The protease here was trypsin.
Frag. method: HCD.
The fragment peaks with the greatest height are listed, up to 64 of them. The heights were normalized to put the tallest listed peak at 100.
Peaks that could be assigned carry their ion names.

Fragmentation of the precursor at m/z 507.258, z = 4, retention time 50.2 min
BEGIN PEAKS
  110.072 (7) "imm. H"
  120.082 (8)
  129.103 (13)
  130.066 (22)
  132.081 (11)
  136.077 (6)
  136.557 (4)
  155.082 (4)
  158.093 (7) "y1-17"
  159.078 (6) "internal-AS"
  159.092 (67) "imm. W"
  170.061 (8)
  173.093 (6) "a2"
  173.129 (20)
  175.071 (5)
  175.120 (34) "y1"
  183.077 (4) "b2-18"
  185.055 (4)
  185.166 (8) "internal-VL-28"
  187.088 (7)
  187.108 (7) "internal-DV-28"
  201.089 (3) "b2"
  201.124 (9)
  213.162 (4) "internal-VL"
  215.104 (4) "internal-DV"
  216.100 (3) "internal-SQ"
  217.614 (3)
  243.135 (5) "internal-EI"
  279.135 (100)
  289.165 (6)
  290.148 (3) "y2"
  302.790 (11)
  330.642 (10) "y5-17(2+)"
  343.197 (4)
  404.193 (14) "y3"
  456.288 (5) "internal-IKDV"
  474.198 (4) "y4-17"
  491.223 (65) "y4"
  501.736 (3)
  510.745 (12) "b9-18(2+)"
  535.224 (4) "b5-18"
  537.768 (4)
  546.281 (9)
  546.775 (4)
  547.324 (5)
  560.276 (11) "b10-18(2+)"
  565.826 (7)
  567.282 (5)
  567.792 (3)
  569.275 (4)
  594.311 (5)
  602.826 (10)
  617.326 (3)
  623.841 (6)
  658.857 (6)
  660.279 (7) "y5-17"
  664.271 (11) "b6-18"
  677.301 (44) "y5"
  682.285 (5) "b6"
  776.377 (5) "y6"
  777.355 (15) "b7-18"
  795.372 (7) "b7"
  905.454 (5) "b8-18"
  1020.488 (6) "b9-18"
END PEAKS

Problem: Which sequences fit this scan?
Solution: EASQHEIKDVLVWSNDR (prob. 99%)

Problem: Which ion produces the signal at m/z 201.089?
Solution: m/z 201.089 corresponds to b2, i.e. the first 2 residues (EA), charge 1+.

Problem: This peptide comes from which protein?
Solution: Liprin-alpha-2 (Ppfia2, Q8BSS9, Mus musculus), residues 1096 to 1112; it is shared, with other genes numbering 1.

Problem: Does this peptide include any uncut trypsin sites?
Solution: The sequence shows 1: after K8.